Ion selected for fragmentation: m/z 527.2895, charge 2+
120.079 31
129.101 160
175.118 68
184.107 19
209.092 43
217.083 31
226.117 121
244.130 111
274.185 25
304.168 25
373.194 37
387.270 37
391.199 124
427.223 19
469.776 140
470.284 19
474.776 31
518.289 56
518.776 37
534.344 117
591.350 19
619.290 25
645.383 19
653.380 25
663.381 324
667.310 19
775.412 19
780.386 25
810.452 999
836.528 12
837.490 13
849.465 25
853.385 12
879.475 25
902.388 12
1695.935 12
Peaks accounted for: y(1) +R = 175.118, y(2) +V = 274.185, y(3) +L = 387.270, y(4) +F = 534.344, b(5) = 667.310, b(6) +L = 780.386, b(7) +V = 879.475, parent-H2O²⁺ = 518.289, parent-NH3²⁺ = 518.776, immonium F = 120.079
Rank 1: KFEDFLVR
Certainty: favoured, 70%
Could also be: KFDEFLVR (outside chance, 30%)
Measured neutral mass: 1052.564 Da

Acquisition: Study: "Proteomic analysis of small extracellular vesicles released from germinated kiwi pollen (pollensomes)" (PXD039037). Species of origin: Actinidia chinensis. Proteins were cut into peptides with trypsin. The mass spectrometer was TripleTOF 6600.